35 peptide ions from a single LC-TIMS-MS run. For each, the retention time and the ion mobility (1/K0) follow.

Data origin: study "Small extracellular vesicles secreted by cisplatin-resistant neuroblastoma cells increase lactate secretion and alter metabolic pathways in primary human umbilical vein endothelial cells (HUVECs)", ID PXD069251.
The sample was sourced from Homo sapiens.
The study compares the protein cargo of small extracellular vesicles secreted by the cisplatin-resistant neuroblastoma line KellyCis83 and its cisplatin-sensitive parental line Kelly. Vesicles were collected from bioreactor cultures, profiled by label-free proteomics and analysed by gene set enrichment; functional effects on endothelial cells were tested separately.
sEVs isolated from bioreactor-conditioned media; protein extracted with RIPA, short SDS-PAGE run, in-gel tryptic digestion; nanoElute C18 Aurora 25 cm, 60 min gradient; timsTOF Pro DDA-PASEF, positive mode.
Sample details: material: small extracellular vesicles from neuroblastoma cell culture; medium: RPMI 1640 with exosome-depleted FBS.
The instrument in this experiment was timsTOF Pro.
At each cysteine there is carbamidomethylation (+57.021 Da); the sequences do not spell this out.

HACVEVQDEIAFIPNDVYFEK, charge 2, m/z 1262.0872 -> 1/K0 1.304, RT 44.6 min
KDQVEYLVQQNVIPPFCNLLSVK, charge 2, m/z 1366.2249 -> 1/K0 1.358, RT 52.5 min
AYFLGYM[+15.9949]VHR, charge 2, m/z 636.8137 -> 1/K0 0.941, RT 26.0 min
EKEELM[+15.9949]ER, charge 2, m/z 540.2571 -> 1/K0 0.877, RT 8.9 min
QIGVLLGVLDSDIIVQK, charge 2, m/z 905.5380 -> 1/K0 1.135, RT 55.5 min
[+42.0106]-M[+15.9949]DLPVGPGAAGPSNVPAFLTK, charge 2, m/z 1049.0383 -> 1/K0 1.200, RT 49.0 min
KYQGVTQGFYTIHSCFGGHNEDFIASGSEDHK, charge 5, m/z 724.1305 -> 1/K0 0.967, RT 30.3 min
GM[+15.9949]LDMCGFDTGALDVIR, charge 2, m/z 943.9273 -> 1/K0 1.126, RT 46.8 min
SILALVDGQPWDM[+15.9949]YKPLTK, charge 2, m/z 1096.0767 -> 1/K0 1.276, RT 46.6 min
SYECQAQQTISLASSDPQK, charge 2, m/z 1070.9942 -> 1/K0 1.186, RT 27.3 min
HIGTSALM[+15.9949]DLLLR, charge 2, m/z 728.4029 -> 1/K0 1.071, RT 39.8 min
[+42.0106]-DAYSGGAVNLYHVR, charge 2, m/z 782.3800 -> 1/K0 1.129, RT 27.6 min
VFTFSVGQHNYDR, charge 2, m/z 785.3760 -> 1/K0 1.088, RT 26.2 min
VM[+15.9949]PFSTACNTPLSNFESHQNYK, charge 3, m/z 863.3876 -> 1/K0 0.962, RT 33.4 min
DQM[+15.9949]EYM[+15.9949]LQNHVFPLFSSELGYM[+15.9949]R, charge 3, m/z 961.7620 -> 1/K0 0.999, RT 47.8 min
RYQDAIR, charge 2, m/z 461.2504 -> 1/K0 0.819, RT 9.5 min
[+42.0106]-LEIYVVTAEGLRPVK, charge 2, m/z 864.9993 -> 1/K0 1.176, RT 48.1 min
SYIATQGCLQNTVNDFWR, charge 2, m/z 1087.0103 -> 1/K0 1.200, RT 44.3 min
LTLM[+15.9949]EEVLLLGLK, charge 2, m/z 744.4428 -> 1/K0 1.041, RT 53.3 min
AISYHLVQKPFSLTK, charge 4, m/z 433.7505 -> 1/K0 0.819, RT 28.3 min
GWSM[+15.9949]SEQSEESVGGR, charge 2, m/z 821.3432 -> 1/K0 0.999, RT 15.7 min
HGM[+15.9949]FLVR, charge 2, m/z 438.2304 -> 1/K0 0.788, RT 13.4 min
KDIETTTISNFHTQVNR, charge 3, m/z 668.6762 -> 1/K0 0.924, RT 21.5 min
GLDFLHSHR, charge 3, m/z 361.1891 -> 1/K0 0.681, RT 18.1 min
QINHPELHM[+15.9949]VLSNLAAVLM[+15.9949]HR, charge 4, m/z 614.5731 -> 1/K0 0.894, RT 44.2 min
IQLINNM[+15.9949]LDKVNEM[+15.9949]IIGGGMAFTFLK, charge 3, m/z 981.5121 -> 1/K0 1.217, RT 54.3 min
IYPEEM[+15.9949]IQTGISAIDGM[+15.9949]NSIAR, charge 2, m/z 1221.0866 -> 1/K0 1.294, RT 42.0 min
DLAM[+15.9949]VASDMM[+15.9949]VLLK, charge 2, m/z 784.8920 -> 1/K0 1.092, RT 54.6 min
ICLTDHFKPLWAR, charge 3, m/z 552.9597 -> 1/K0 0.867, RT 35.0 min
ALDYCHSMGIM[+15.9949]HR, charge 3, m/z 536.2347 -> 1/K0 0.798, RT 16.4 min
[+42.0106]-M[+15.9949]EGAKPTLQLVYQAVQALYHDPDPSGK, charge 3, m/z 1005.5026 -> 1/K0 1.198, RT 57.6 min
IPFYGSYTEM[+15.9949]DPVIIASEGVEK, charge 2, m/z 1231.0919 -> 1/K0 1.288, RT 45.8 min
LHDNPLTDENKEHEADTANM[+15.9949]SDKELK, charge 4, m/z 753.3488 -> 1/K0 0.970, RT 14.3 min
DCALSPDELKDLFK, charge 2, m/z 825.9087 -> 1/K0 1.119, RT 44.4 min
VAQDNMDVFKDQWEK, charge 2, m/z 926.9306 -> 1/K0 1.124, RT 30.3 min